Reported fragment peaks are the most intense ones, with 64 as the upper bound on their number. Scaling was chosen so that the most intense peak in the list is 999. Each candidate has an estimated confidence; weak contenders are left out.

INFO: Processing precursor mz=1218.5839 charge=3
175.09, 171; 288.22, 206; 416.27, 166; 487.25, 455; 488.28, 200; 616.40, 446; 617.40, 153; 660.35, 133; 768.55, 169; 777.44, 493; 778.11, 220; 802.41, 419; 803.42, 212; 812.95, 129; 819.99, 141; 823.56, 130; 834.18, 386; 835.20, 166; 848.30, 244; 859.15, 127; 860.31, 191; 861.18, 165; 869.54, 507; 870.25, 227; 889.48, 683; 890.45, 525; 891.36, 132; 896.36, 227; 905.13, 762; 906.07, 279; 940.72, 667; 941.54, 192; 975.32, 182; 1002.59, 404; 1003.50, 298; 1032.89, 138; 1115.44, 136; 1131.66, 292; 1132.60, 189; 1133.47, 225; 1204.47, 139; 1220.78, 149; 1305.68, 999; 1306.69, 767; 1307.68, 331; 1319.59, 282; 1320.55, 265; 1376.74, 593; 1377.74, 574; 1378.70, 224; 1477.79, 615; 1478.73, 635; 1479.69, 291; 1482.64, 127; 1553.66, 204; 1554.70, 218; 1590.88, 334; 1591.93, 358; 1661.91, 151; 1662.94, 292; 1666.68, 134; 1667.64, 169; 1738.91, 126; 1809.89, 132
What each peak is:
y2+: 288.22
y3+: 416.27
y4+: 487.25
y5+: 616.40
y6+: 802.41
y7+: 889.48
y8+: 1002.59
y9+: 1131.66
y11+: 1305.68
y12+: 1376.74
y13+: 1477.79
y14+: 1590.88
y15+: 1661.91
y28++: 1478.73
b8+: 975.32
b10+: 1133.47
b11+: 1204.47
b12+: 1319.59
b12++: 660.35
b13+: 1482.64
b14+: 1553.66
b14++: 777.44
b15+: 1666.68
b15++: 834.18
b16++: 869.54
b17++: 905.13
b18++: 940.72
b20++: 1032.89
b10-H2O+: 1115.44
b2+ or y1+: 175.09
y5+ M+1: 617.40
y6+ M+1: 803.42
y8+ M+1: 1003.50
y9+ M+1: 1132.60
y11+ M+1: 1306.69
b12+ M+1: 1320.55
y12+ M+1: 1377.74
b14+ M+1: 1554.70
y14+ M+1: 1591.93
Interpretation: SSEEEHEFSAADYALAAALALTASSELSWEAQLR
Estimated confidence: secure, 99%
PTMs: none | Monoisotopic mass: 3652.7169 Da | Backbone bonds with an ion: 24 of 33 | Taxon: Homo sapiens | Measured neutral mass: 3652.730 Da | Order not shown by the fragments: S1-H6, E7-F8, S9-A10, L33-R34

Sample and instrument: The sample was obtained from Homo sapiens. Label-free proteomic profiling of healthy human skeletal muscle biopsies from two groups, to describe molecular differences in muscle under physiological conditions. The proteomes of the two groups were compared as part of a combined morphological, transcriptomic and proteomic study. The sample: material: skeletal muscle biopsy; clinical group: healthy (no neuromuscular disorder); extract: whole tissue protein lysate, tryptic digest. The proteins were cleaved with trypsin. The instrument in this experiment was Orbitrap Fusion Lumos; ions were fragmented by HCD. The fragment scans are low resolution (about ±0.5 m/z).